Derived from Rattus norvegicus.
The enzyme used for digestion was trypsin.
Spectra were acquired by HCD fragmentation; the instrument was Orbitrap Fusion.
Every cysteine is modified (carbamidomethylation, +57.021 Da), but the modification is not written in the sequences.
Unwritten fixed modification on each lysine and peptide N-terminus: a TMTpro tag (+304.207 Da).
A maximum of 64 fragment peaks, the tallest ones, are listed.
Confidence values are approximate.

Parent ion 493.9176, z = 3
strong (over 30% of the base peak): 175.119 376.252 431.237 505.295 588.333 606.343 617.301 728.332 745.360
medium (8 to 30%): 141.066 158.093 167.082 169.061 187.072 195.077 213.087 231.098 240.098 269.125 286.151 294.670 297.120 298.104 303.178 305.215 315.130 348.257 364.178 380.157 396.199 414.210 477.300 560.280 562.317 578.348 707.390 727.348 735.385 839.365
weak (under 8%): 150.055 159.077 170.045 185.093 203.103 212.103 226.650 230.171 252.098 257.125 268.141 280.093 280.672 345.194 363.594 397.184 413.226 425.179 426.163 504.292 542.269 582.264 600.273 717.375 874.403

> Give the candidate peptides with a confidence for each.
AETEQGEQQR (0.99)

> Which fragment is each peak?
mz,ion
175.119,y(1)
303.178,y(2)
431.237,y(3)
560.280,y(4)
617.301,y(5)
745.360,y(6)
874.403,y(7)
376.252,b(1)
505.295,b(2)
606.343,b(3)
735.385,b(4)
158.093,y(1)-NH3
286.151,y(2)-NH3
413.226,y(3)-H2O
414.210,y(3)-NH3
542.269,y(4)-H2O
600.273,y(5)-NH3
727.348,y(6)-H2O
728.332,y(6)-NH3
364.178,y(6)-H2O 2+
588.333,b(3)-H2O
717.375,b(4)-H2O
348.257,a(1)
477.300,a(2)
578.348,a(3)
707.390,a(4)
159.077,int. GE-CO
169.061,int. GE-H2O
187.072,int. GE
203.103,int. ET-CO
213.087,int. ET-H2O
231.098,int. ET
257.125,int. QQ
297.120,int. EQG-H2O
315.130,int. EQG
305.215,whole tag

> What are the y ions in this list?
y1, y2, y3, y4, y5, y6 and y7.

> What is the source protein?
Plectin (Plec, A0A0G2K5T2), residues 1922 to 1931.

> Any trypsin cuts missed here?
Missed cleavages: none.

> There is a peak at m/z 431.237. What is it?
The m/z 431.237 peak is y(3), meaning the last 3 residues (QQR), charge 1+.